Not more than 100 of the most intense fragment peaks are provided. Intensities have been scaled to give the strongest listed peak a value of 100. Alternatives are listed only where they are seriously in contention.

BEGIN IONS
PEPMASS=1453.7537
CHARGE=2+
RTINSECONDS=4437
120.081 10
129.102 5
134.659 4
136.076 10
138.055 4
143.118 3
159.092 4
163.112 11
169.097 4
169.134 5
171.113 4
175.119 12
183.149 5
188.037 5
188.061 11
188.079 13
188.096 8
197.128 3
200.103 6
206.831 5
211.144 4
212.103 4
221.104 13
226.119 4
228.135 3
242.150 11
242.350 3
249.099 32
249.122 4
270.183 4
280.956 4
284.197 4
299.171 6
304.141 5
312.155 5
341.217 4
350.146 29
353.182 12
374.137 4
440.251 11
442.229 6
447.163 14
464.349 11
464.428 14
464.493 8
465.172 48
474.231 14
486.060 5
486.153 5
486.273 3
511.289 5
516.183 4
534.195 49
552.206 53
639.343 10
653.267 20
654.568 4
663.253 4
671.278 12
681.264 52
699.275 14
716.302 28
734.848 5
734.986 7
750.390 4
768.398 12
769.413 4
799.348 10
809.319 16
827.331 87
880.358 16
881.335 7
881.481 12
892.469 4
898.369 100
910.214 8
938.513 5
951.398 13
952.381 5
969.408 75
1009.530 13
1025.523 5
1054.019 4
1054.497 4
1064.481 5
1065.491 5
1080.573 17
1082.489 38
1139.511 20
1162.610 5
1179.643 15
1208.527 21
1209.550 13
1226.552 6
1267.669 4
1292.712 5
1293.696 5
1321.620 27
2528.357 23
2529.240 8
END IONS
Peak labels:
- 249.099: b2 +[Gln->pyro-Glu]-QH
- 350.146: b3 +T
- 465.172: b4 +D
- 552.206: b5 +S
- 699.275: b6 +F
- 827.331: b7 +Q
- 898.369: b8 +A
- 969.408: b9 +A
- 1082.489: b10 +L
- 1139.511: b11 +G
- 1226.552: b12 +S
- 1054.019: b20²⁺
- 447.163: b4-H2O
- 534.195: b5-H2O
- 681.264: b6-H2O
- 809.319: b7-H2O
- 880.358: b8-H2O
- 881.335: b8-NH3
- 951.398: b9-H2O
- 952.381: b9-NH3
- 1064.481: b10-H2O
- 1208.527: b12-H2O
- 1321.620: b13-H2O
- 221.104: a2
- 671.278: a6
- 1054.497: a10
- 143.118: int LG-CO
- 169.134: int PV-CO
- 171.113: int LG
- 183.149: int LP-CO
- 197.128: int PV
- 200.103: int QA
- 211.144: int LP
- 242.150: int LQ
- 270.183: int VLG
- 284.197: int AVL
- 299.171: int QAV
- 312.155: int PVD
- 341.217: int AVLG
- 440.251: int PVDK
- 442.229: int AQEL
- 511.289: int PVDKA
- 639.343: int PVDKAQ
- 120.081: imm. F
- 1065.491: b10-H2O 13C
Peptide: [Gln->pyro-Glu]-QHTDSFQAALGSLPVDKAQELQAVLGLS
Probability: 0.90
Formula: C128H204N34O43
Monoisotopic mass: 2905.4822 Da
Precursor error: +3.7 ppm
Matched intensity: 66%
Measured neutral mass: 2905.493 Da
Residues the ladder does not order: Q1-H2, L13-E20, L21-S28

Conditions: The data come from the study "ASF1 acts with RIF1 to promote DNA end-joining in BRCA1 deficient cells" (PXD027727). Species: Homo sapiens. The sample: strain: HEK293T; material: cells; genotype: overexpression of SFB-tagged ASF1A; treatment: bait: SFB-ASF1A; extract: tandem affinity purification. Proteins were proteolysed with trypsin. The measurements used Q Exactive HF as the mass spectrometer and HCD for fragmentation.